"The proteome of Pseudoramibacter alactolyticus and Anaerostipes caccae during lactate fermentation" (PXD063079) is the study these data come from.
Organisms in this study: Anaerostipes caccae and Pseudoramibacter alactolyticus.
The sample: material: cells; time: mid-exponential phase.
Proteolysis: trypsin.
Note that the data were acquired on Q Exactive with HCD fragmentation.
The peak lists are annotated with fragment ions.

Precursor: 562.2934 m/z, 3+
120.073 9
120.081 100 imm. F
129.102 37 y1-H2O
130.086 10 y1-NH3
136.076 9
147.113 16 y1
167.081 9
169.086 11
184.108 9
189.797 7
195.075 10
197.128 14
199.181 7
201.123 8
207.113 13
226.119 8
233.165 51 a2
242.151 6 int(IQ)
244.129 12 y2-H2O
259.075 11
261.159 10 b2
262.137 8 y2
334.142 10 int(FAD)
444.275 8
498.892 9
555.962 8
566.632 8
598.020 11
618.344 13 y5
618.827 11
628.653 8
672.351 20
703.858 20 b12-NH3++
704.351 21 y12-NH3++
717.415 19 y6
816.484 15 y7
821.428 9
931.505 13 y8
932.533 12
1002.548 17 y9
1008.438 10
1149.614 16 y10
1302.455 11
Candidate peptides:
#1 FIQM(+15.99)FADVVKEVDK (99%)
Modifications: oxidation on M4 | Molecular formula: C77H121N17O23S | Theoretical neutral mass: 1683.8542 Da | Matched intensity: 61% | Backbone bonds with an ion: 9 of 13 | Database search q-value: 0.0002 | Protein match: Pyruvate, phosphate dikinase (ppdK, B0MAG9) | Residues: 137-150